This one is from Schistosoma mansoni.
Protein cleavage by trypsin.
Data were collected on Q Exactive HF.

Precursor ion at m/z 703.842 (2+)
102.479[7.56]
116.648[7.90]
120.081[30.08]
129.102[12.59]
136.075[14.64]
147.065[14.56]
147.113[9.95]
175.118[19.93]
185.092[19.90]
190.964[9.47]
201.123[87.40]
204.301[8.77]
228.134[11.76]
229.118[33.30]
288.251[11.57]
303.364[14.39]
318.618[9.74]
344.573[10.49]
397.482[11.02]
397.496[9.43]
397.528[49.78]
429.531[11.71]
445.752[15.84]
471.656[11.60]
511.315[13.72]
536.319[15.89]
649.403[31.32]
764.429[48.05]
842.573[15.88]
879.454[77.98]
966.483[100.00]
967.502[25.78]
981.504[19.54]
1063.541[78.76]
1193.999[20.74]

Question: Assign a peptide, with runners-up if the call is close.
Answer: DLDPSN(deam)DLTFLR, probability 99%

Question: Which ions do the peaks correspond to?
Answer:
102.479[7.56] unknown
116.648[7.90] unknown
120.081[30.08] Imm-F
129.102[12.59] unknown
136.075[14.64] unknown
147.065[14.56] unknown
147.113[9.95] unknown
175.118[19.93] y1
185.092[19.90] internal PS
190.964[9.47] unknown
201.123[87.40] a2
204.301[8.77] unknown
228.134[11.76] unknown
229.118[33.30] b2
288.251[11.57] unknown
303.364[14.39] unknown
318.618[9.74] unknown
344.573[10.49] unknown
397.482[11.02] unknown
397.496[9.43] unknown
397.528[49.78] unknown
429.531[11.71] unknown
445.752[15.84] unknown
471.656[11.60] unknown
511.315[13.72] unknown
536.319[15.89] y4
649.403[31.32] y5
764.429[48.05] y6
842.573[15.88] unknown
879.454[77.98] y7
966.483[100.00] y8
967.502[25.78] unknown
981.504[19.54] unknown
1063.541[78.76] y9
1193.999[20.74] unknown

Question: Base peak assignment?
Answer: The peak at m/z 966.483 comes from y8, that is, the last 8 residues (SNDLTFLR), charge 1+.